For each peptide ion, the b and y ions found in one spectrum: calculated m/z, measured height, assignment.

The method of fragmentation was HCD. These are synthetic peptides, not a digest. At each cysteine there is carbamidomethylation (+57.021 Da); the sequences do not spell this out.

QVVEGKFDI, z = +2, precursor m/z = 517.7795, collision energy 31
picco 132.102: 20 y(1); picco 228.134: 44 b(2)
picco 247.129: 22 y(2); picco 327.203: 8 b(3)
picco 394.197: 10 y(3); picco 404.216: 16 y(7)(2+)
picco 452.232: 45 b(8)(2+); picco 456.245: 1 b(4)
picco 522.292: 15 y(4); picco 579.314: 100 y(5)
picco 708.356: 84 y(6); picco 788.430: 1 b(7)
picco 807.425: 81 y(7); picco 903.457: 6 b(8)
picco 906.493: 4 y(8)

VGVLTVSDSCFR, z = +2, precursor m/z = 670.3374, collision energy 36
picco 157.097: 22 b(2); picco 175.119: 13 y(1)
picco 256.166: 49 b(3); picco 322.187: 5 y(2)
picco 369.250: 3 b(4); picco 470.297: 3 b(5)
picco 482.218: 4 y(3); picco 569.250: 71 y(4)
picco 684.277: 17 y(5); picco 771.309: 87 y(6)
picco 870.377: 63 y(7); picco 971.425: 100 y(8)
picco 1084.509: 44 y(9); picco 1165.556: 1 b(11)
picco 1183.578: 2 y(10); picco 1240.599: 8 y(11)

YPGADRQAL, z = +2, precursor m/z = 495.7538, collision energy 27
picco 132.102: 5 y(1); picco 261.123: 5 b(2)
picco 318.145: 2 b(3); picco 414.222: 100 y(8)(2+)
picco 430.206: 5 b(8)(2+); picco 602.326: 4 y(5)
picco 673.363: 3 y(6); picco 730.384: 44 y(7)
picco 827.437: 20 y(8)